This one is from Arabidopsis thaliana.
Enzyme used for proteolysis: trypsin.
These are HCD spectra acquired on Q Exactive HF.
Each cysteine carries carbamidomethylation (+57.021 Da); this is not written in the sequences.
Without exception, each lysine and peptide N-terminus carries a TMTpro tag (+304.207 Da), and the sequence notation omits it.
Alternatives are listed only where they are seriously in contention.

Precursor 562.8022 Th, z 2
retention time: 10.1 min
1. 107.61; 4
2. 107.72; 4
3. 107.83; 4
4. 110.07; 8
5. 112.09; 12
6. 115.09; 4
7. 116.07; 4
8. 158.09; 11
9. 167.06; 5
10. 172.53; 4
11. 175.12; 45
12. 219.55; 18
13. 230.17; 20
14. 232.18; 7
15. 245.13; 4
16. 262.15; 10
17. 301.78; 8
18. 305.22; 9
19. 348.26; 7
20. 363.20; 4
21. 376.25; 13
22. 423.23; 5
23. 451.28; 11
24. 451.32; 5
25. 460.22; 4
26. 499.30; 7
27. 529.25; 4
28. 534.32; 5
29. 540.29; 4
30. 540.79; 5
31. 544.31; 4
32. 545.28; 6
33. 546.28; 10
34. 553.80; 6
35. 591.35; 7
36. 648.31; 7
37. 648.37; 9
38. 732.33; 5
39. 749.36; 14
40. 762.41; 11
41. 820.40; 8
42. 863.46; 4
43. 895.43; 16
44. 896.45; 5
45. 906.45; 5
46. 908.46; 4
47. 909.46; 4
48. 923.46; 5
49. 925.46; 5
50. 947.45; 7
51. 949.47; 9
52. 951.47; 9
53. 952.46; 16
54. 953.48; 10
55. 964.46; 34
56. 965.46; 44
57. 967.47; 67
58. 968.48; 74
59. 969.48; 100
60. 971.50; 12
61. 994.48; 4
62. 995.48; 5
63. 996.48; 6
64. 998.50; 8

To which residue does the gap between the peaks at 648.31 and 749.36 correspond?
The step is 101.05; threonine (T) has residue mass 101.05 and matches it.

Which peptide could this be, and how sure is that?
ATGGGNTSR, 0.99

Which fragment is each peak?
{"y1": 175.12, "y2": 262.15, "y3": 363.20, "y7": 648.31, "y8": 749.36, "b1": 376.25, "b3": 534.32, "b4": 591.35, "b5": 648.37, "b6": 762.41, "b7": 863.46, "y1-NH3": 158.09, "y2-NH3": 245.13, "y4-NH3": 460.22, "y8-NH3": 732.33, "a1": 348.26, "prec-H2O^2": 553.80, "R-NH3 immonium": 112.09, "tag ion": 305.22}

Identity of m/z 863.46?
At m/z 863.46 the ion is b7, which denotes the first 7 residues (ATGGGNT), charge 1+.

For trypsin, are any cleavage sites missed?
The peptide contains none.

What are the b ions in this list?
b1, b3, b4, b5, b6 and b7.

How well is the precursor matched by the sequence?
We calculate m/z 562.8026, so the error is -0.7 ppm.